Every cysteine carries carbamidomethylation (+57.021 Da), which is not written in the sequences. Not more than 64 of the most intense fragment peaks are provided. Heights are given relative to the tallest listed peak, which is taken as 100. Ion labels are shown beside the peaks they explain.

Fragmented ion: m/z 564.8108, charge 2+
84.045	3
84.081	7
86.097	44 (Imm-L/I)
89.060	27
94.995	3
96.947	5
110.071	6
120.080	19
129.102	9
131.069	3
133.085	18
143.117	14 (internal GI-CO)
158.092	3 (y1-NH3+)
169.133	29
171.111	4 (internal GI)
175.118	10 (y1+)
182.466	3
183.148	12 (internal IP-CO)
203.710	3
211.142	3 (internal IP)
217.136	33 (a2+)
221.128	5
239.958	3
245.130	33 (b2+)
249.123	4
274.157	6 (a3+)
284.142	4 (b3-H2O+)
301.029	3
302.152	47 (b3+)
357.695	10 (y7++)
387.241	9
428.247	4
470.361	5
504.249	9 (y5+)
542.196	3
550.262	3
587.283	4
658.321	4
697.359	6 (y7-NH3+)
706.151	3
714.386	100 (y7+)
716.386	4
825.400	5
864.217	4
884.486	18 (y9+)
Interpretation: LMGIPLTGNGR
Confidence: near certain, 99%
Competing matches: nothing close
PTMs: none
Molecular formula: C48H85N15O14S
Error: -4.5 ppm
Share of listed intensity explained: 64%
Backbone bonds with an ion: 5 of 10
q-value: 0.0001
Order not fixed by the main ion series: L1-M2, P5-L6, T7-G10

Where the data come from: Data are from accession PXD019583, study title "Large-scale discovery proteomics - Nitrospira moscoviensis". The sample originates from Nitrospira moscoviensis. Conditions of this sample: run type: fraction series; strain: M-1; genome: NZ_CP011801.1; material: cells; medium: NOB mineral salts medium with nitrite; setting: membrane bioreactor, steady state; extract: soluble protein fraction, high pH reversed-phase fractionated; fraction: high pH fraction 7. The digest was prepared with trypsin. The data come from Q Exactive.